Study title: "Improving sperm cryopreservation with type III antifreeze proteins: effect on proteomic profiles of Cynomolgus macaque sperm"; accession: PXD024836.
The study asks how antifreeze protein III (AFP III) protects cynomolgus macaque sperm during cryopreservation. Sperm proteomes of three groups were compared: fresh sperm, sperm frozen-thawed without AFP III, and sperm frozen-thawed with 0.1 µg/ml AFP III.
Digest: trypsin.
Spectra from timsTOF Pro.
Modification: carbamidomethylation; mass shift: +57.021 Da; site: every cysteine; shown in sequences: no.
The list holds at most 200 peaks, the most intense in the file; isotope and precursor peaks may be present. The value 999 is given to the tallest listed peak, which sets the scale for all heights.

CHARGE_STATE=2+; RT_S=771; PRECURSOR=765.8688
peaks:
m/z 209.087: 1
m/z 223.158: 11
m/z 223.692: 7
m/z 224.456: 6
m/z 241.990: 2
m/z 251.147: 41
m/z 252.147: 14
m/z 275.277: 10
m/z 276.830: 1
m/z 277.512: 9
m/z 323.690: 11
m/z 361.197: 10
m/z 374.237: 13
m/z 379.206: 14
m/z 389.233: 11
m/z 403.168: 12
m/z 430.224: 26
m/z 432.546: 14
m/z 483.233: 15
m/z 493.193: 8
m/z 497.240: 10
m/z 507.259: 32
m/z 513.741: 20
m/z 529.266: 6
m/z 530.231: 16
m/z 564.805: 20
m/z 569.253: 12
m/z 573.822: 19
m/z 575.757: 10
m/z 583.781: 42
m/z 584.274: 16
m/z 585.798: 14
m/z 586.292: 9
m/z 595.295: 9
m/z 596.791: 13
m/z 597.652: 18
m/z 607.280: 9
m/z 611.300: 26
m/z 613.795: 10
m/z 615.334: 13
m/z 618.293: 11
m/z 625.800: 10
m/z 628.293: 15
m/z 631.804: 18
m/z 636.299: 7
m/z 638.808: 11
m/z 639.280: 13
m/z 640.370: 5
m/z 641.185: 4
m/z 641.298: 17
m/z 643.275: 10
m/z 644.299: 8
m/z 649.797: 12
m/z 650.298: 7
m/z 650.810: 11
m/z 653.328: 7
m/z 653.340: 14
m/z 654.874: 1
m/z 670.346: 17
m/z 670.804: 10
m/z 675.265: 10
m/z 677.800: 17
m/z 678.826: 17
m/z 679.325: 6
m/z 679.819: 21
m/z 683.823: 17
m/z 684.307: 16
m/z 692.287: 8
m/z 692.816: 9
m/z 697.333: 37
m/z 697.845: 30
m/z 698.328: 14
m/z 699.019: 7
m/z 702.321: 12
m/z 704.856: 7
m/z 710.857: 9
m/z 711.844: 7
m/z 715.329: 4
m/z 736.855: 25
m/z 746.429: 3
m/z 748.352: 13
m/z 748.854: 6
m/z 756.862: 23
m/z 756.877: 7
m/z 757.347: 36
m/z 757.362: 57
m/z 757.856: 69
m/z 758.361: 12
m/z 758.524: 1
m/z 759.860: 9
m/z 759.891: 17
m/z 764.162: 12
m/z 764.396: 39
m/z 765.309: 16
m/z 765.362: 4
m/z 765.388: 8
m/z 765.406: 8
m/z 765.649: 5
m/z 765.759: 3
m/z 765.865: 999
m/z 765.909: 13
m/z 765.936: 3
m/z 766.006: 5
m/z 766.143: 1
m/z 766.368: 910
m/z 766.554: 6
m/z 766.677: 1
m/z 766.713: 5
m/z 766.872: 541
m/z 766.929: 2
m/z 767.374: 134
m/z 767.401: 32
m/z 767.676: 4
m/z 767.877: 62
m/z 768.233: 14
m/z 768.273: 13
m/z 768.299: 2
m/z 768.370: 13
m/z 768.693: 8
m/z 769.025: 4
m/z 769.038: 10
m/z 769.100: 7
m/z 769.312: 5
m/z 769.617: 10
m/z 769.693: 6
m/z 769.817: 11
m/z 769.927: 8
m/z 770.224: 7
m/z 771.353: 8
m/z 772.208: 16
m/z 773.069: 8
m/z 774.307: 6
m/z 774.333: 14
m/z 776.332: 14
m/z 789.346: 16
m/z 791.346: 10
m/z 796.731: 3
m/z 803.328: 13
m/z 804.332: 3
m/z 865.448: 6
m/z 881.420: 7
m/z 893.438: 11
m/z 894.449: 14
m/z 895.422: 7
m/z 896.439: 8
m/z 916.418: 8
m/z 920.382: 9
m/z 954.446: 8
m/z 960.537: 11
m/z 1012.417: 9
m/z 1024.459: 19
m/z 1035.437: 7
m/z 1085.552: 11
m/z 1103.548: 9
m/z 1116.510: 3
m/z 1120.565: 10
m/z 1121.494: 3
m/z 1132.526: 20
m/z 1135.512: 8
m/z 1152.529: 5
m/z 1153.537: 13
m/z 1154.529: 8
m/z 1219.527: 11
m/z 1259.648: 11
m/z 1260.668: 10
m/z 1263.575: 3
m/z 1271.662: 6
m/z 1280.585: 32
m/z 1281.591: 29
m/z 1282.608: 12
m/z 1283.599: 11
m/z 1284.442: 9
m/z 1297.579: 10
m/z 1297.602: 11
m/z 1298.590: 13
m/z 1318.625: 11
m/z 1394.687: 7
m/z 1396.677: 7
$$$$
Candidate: HLQQEKECLMSK
Estimated confidence: 99%
Formula: C63H107N19O21S2; Calculated mass: 1529.7330 Da; Error: -6.5 ppm; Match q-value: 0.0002; Measured neutral mass: 1529.723 Da; Order not fixed by the main ion series: K6-E7, C8-L9
Ions assigned: 895.422 -> y7 | 1024.459 -> y8 +E | 1152.529 -> y9 +Q | 1280.585 -> y10 +Q | 697.333 -> y11(2+) +L | 251.147 -> b2 +HL | 379.206 -> b3 +Q | 507.259 -> b4 +Q | 636.299 -> b5 +E | 893.438 -> b7 +KE | 583.781 -> b9(2+) +CL | 1297.602 -> b10 +M | 692.816 -> b11(2+) +S | 1135.512 -> y9-17 | 1263.575 -> y10-17 | 361.197 -> b3-18 | 618.293 -> b5-18 | 684.307 -> b11-17(2+) | 223.158 -> a2 | 865.448 -> a7 | 756.862 -> precursor-18(2+) | 757.362 -> precursor-17(2+) | 765.865 -> precursor(2+) | 757.856 -> precursor-17(2+) isotope | 758.361 -> precursor-17(2+) 2nd isotope | 1281.591 -> y10 isotope